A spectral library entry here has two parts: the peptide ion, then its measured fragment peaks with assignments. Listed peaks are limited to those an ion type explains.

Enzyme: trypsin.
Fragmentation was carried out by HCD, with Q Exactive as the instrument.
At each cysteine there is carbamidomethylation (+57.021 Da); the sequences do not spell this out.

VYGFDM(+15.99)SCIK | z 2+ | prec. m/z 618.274
120.081 (rel. 47.8) = Imm-F
129.103 (rel. 41.2) = y1-H2O
130.087 (rel. 13.7) = y1-NH3
136.076 (rel. 100.0) = Imm-Y
147.113 (rel. 21.4) = y1
235.144 (rel. 68.3) = a2
263.139 (rel. 9.1) = b2
590.300 (rel. 9.3) = y5-CH4SO
705.324 (rel. 9.3) = y6-CH4SO
769.318 (rel. 17.0) = y6
909.414 (rel. 38.4) = y8-CH4SO
916.391 (rel. 9.5) = y7
973.406 (rel. 61.0) = y8
1072.485 (rel. 8.4) = y9-CH4SO
1136.476 (rel. 12.1) = y9
Est. probability: 99%

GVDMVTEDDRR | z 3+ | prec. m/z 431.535
129.103 (rel. 100.0) = a2
157.097 (rel. 17.7) = b2
173.129 (rel. 23.8) = VT-CO internal
175.119 (rel. 20.9) = y1
201.124 (rel. 22.4) = VT internal
219.080 (rel. 12.5) = DM-CO internal
247.075 (rel. 16.0) = DM internal
272.124 (rel. 6.7) = b3
331.221 (rel. 13.8) = y2
396.186 (rel. 11.3) = y6^2+
445.720 (rel. 16.3) = y7^2+
511.241 (rel. 27.8) = y8^2+
568.754 (rel. 67.2) = y9^2+
774.336 (rel. 7.6) = y6-NH3
Est. probability: 99%

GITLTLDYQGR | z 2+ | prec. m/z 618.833
136.076 (rel. 1.7) = Imm-Y
143.118 (rel. 52.5) = a2
171.113 (rel. 34.6) = b2
175.119 (rel. 6.7) = y1
187.145 (rel. 39.7) = IT-CO internal
197.128 (rel. 4.6) = IT-H2O internal
215.139 (rel. 21.3) = IT internal
232.141 (rel. 7.1) = y2
254.150 (rel. 34.6) = b3-H2O
272.161 (rel. 36.1) = b3
298.176 (rel. 4.5) = TLT-H2O internal
316.188 (rel. 6.9) = TLT internal
357.250 (rel. 3.0) = a4
360.199 (rel. 5.4) = y3
367.234 (rel. 9.0) = b4-H2O
385.244 (rel. 2.9) = b4
468.281 (rel. 4.3) = b5-H2O
486.292 (rel. 3.4) = b5
523.264 (rel. 36.8) = y4
524.777 (rel. 5.5) = y9-H2O^2+
638.290 (rel. 48.8) = y5
751.374 (rel. 49.9) = y6
834.419 (rel. 1.7) = y7-H2O
835.404 (rel. 4.1) = y7-NH3
852.422 (rel. 100.0) = y7
965.508 (rel. 27.7) = y8
1066.556 (rel. 25.1) = y9
Est. probability: 99%

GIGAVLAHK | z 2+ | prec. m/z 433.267
110.072 (rel. 41.9) = Imm-H
129.103 (rel. 21.7) = y1-H2O
130.087 (rel. 13.8) = y1-NH3
143.118 (rel. 100.0) = a2
147.113 (rel. 25.4) = y1
171.113 (rel. 19.6) = b2
228.135 (rel. 17.9) = b3
242.151 (rel. 8.9) = IGA internal
266.162 (rel. 7.9) = y2-H2O
284.172 (rel. 18.2) = y2
398.241 (rel. 86.7) = b5
468.294 (rel. 11.3) = y4
567.364 (rel. 12.5) = y5
695.421 (rel. 57.8) = y7
Est. probability: 99%